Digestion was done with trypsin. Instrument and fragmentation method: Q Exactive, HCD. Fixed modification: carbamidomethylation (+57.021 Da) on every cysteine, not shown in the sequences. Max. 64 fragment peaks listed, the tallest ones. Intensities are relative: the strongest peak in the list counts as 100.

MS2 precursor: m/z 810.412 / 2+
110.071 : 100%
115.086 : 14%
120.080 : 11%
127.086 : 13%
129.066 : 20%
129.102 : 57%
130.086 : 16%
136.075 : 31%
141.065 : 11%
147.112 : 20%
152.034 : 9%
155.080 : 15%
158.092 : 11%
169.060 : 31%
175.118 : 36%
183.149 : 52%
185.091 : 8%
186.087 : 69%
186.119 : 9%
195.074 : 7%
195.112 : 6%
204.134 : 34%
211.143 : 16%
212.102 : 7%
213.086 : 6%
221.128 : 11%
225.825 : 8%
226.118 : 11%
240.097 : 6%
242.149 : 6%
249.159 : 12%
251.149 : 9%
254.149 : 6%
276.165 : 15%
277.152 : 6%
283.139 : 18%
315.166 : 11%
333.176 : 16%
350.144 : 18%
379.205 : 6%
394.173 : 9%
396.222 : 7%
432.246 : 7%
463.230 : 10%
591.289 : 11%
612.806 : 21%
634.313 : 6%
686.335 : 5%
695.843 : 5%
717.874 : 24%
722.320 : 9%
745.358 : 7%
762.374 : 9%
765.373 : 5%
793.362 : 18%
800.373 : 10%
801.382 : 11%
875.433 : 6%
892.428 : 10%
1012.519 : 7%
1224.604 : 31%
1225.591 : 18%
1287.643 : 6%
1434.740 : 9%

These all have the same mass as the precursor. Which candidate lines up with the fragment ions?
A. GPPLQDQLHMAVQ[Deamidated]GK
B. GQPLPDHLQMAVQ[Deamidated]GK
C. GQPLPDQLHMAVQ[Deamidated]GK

Pick B, GQPLPDHLQMAVQ[Deamidated]GK. Matching the b and y ions to the spectrum gives 8 for A, 16 for B and 14 for C.

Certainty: 99%
Peak annotations: 110.071 (imm H), 129.102 (y(1)-H2O), 130.086 (y(1)-NH3), 147.112 (y(1)), 158.092 (a(2)), 169.060 (b(2)-NH3), 183.149 (internal PL-CO), 185.091 (internal PD-CO), 186.087 (b(2)), 204.134 (y(2)), 211.143 (internal PL), 213.086 (internal PD), 226.118 (internal QP), 242.149 (internal LQ), 251.149 (internal HL), 283.139 (b(3)), 315.166 (y(3)-H2O), 333.176 (y(3)), 350.144 (internal PDH), 379.205 (internal HLQ), 396.222 (b(4)), 432.246 (y(4)), 463.230 (internal LPDH), 591.289 (internal PDHLQ), 612.806 (y(11)++), 634.313 (y(6)), 717.874 (y(13)++), 745.358 (b(7)), 762.374 (y(7)), 1012.519 (y(9)), 1224.604 (y(11)), 1287.643 (b(12)), 1434.740 (y(13))